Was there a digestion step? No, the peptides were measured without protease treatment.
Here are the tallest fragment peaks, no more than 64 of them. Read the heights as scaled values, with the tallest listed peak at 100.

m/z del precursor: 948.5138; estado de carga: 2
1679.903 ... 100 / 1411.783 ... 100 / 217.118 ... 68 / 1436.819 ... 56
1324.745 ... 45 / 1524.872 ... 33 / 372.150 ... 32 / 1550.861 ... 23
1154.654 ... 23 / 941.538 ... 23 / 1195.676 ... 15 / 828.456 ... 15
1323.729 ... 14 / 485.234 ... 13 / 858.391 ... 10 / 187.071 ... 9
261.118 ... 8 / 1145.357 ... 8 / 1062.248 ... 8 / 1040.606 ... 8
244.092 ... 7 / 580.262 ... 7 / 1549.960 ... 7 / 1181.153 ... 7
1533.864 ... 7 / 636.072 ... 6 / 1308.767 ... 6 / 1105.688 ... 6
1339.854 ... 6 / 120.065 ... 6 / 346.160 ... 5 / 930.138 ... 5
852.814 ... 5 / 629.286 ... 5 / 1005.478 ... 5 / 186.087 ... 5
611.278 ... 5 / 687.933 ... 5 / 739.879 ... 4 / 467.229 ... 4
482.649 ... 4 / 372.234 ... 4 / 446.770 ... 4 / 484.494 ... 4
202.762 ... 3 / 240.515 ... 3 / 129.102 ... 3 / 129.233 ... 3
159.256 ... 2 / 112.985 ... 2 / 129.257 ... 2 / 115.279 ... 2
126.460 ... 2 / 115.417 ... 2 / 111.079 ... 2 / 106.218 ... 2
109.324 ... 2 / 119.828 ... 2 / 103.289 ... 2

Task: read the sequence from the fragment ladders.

Since the precursor at m/z 948.5138 has charge 2+, its neutral mass is 1895.013 Da.

With water plus a proton (19.018) as the starting point, the y ladder from the C-terminus reads:
y1 120.065: +101.047 = T
y2 217.118: +97.053 = P
y3 346.160: +129.042 = E
y? 828.456: +482.296 = an open gap
y? 941.538: +113.082 = L/I
y? 1040.606: +99.068 = V
y? 1154.654: +114.048 = N
y? 1324.745: +170.091 = a gap (could be A + V, or G + L/I, in either order)
y? 1411.783: +87.038 = S
y? 1524.872: +113.089 = L/I
Whole peptide (MH+) minus the last y ion: 371.15 = an open gap

b series, N-terminal residue first, counted from a proton (1.007):
b? 187.071: +186.064 = a gap (could be W, or A + D, or E + G, in either order)
b? 244.092: +57.021 = G
b? 372.150: +128.058 = Q
b? 485.234: +113.084 = L/I
b? 629.286: +144.052 = a gap (could be G + S, in either order)
b? 1323.729: +694.443 = an open gap
b? 1436.819: +113.090 = L/I
b? 1550.861: +114.042 = N
b? 1679.903: +129.042 = E
Taking water and the last b ion from MH+ leaves 198.11 = a gap (could be P + T, in either order)

Joining the ladders at b 629.286 and y 1324.745: 57.00 = G
Joining the ladders at b 629.286 and y 1154.654: 113.09 = L/I
Joining the ladders at b 1323.729 and y 828.456: 255.16 = a gap (could be R + V, in either order)

So far the sequence reads [186.064 Da]GQLSGLNVL[255.16 Da]LNEPT, with masses in place of the unread parts. Any L could be I.

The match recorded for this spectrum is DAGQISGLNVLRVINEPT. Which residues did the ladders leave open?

186.064: DA, 186.064 by calculation
255.16: RV, 255.170 by calculation
Total: 1895.011 Da calculated, 1895.013 Da from the precursor.

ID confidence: 0.99
Peaks accounted for: 120.065 (y1) | 217.118 (y2) | 346.160 (y3) | 828.456 (y7) | 941.538 (y8) | 1040.606 (y9) | 1154.654 (y10) | 1324.745 (y12) | 1411.783 (y13) | 1524.872 (y14) | 187.071 (b2) | 244.092 (b3) | 372.150 (b4) | 485.234 (b5) | 629.286 (b7) | 1323.729 (b13) | 1436.819 (b14) | 1550.861 (b15) | 1679.903 (b16) | 611.278 (b7-H2O) | 186.087 (internal GQ)